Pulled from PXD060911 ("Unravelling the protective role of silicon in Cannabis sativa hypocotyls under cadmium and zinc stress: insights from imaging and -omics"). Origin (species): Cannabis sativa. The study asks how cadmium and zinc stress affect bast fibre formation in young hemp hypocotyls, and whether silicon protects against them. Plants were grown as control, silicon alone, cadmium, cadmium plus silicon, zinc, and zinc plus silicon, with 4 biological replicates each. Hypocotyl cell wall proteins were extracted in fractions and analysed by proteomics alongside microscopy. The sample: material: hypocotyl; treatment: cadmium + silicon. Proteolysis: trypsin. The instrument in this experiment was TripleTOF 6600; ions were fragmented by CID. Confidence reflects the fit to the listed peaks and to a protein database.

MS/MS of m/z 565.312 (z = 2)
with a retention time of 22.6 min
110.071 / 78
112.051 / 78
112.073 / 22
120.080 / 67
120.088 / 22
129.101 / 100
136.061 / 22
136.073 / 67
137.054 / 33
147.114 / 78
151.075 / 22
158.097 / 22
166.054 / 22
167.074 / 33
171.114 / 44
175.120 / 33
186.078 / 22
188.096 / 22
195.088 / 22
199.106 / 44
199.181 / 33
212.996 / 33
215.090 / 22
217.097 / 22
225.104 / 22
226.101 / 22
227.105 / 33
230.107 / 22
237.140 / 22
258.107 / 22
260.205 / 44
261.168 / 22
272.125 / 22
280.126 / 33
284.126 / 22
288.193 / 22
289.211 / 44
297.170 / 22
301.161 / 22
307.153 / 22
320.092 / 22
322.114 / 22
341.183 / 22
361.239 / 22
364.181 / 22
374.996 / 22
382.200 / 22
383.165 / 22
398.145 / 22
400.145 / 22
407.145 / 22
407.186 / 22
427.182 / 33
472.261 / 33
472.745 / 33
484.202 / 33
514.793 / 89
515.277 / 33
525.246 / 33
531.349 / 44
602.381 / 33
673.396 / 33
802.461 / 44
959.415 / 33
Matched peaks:
147.11	y1
361.24	y3
531.35	y5
602.38	y6
802.46	y8
514.79	y10 2+
199.11	b2
129.10	y1-H2O
171.11	a2
Proposed peptide: TPEEAAAVTIK
Confidence: 99%
Molecular formula: C49H84N12O18
Matched intensity: 23%
Backbone bonds with an ion: 7 of 10
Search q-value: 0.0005
Neutral mass: 1128.609 Da
Residues whose order the peaks leave open: E4-A5, A7-V8, T9-I10